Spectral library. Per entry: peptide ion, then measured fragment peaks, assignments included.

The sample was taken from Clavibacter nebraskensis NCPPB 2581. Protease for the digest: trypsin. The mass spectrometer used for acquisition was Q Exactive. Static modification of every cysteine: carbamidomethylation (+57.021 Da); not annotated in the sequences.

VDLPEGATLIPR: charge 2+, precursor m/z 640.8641
120.081 = 1%
129.102 = 1%
136.076 = 2%
169.096 = 1%
196.977 = 2%
201.123 = 3%
208.328 = 2%
210.025 = 7%
215.103 = 4% = b2
249.665 = 2%
272.171 = 4% = y2
377.230 = 4%
385.257 = 5% = y3
404.574 = 4%
457.204 = 39%
477.273 = 12% = y9^2
527.765 = 16%
536.764 = 8%
543.743 = 8%
545.119 = 8%
727.441 = 33% = y7
856.496 = 28% = y8
953.539 = 100% = y9
1288.486 = 31%
Conf.: high, 99%

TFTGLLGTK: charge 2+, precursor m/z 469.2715
86.097 = 1% = imm L/I
120.081 = 4% = imm F
147.113 = 2% = y1
176.107 = 1%
210.027 = 4%
221.128 = 49% = a2
223.132 = 1%
232.057 = 1%
249.124 = 6% = b2
256.156 = 2%
267.157 = 2%
269.174 = 2%
272.162 = 2% = TGL internal
295.059 = 2%
297.299 = 2%
305.182 = 10% = y3
351.434 = 2%
409.743 = 3% = y8-H2O^2
410.243 = 3%
418.266 = 11% = y4
424.251 = 3%
430.244 = 3%
452.298 = 3%
460.765 = 3%
588.373 = 20% = y6
656.360 = 5%
664.081 = 5%
671.415 = 7% = y7-H2O
689.418 = 100% = y7
699.397 = 9%
785.572 = 6%
960.897 = 9%
Conf.: high, 99%

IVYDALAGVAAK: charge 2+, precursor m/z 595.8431
86.097 = 5% = imm L/I
136.075 = 2% = imm Y
185.165 = 13% = a2
210.025 = 3%
213.160 = 5% = b2
279.096 = 1% = YD internal
289.187 = 1% = y3
350.132 = 2% = YDA internal
445.276 = 6% = y5
499.270 = 2%
516.312 = 12% = y6
629.395 = 7% = y7
700.430 = 7% = y8
732.348 = 4%
752.824 = 4%
762.392 = 24%
815.456 = 15% = y9
912.449 = 8%
978.520 = 100% = y10
Conf.: high, 99%

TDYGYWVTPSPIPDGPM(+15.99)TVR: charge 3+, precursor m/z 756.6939
183.148 = 1%
395.228 = 2% = PSPI internal
412.713 = 1% = y8-CH4SO^2
435.708 = 3% = y8-H2O^2
444.714 = 19% = y8^2
496.277 = 2%
572.231 = 1% = a5
600.230 = 4% = b5
612.344 = 22% = y6-CH4SO
619.318 = 1% = y5
669.299 = 1%
676.342 = 25% = y6
692.345 = 2% = y13^2
709.341 = 1%
727.370 = 7% = y7-CH4SO
736.396 = 1%
758.318 = 2%
768.297 = 1% = b6-H2O
773.355 = 1% = y7-H2O
786.305 = 5% = b6
791.364 = 11% = y7
796.392 = 2%
808.415 = 2%
824.421 = 60% = y8-CH4SO
857.389 = 2%
867.358 = 4% = b7-H2O
871.505 = 2%
885.373 = 12% = b7
888.419 = 100% = y8
968.405 = 4% = b8-H2O
986.422 = 14% = b8
1001.493 = 2% = y9
1019.523 = 2%
1034.560 = 12% = y10-CH4SO
1098.561 = 15% = y10
1152.488 = 7% = b10-H2O
1218.639 = 4% = y12-CH4SO
1283.642 = 4%
Conf.: high, 99%